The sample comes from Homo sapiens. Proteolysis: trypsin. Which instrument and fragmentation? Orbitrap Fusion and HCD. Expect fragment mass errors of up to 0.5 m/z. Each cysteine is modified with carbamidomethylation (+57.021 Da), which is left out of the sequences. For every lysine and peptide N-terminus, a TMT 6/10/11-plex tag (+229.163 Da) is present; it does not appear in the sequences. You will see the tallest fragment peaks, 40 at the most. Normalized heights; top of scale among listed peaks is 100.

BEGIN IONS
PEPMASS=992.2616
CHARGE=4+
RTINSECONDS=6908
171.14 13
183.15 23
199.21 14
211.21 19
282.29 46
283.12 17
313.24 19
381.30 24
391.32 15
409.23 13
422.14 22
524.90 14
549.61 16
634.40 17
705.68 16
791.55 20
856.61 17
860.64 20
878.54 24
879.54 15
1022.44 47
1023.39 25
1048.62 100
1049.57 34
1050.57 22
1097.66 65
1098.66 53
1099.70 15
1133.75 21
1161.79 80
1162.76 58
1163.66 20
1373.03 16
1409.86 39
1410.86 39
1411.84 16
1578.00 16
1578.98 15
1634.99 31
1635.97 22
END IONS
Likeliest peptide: ENSGSSSIGIPIAVPTPSPPTIGPAPGSAPGSQYGTMTR
Match confidence: good, 90%
Lower-ranked matches: none
Modifications: only the fixed ones | Elemental formula: C169[13C]4H278N45[15N]O58S | Error: +3.3 ppm | Cleavages seen: 10 of 38 | Protein match: Isoform 2 of Abl interactor 1 (ABI1, Q8IZP0-2) | Protein positions: 245-283 | Observed mass: 3965.017 Da | Order taken from the database: E1-S6, I8-G9, P11-S18, P19-I22, P24-A25, P26-A29, P30-S32, Q33-R39
Explained peaks:
856.61 y7
1097.66 y10 +PGS
549.61 y10++
1409.86 y14
705.68 y14++
1578.00 y16 +PA
1634.99 y17 +G
1022.44 y21++
791.55 b6
878.54 b7 +S
1048.62 b9 +IG
524.90 b9++
1161.79 b10 +I
860.64 b7-H2O
1133.75 a10
879.54 b7 iso1
1049.57 b9 iso1
1098.66 y10 iso1
1162.76 b10 iso1
1410.86 y14 iso1
1578.98 y16 iso1
1635.97 y17 iso1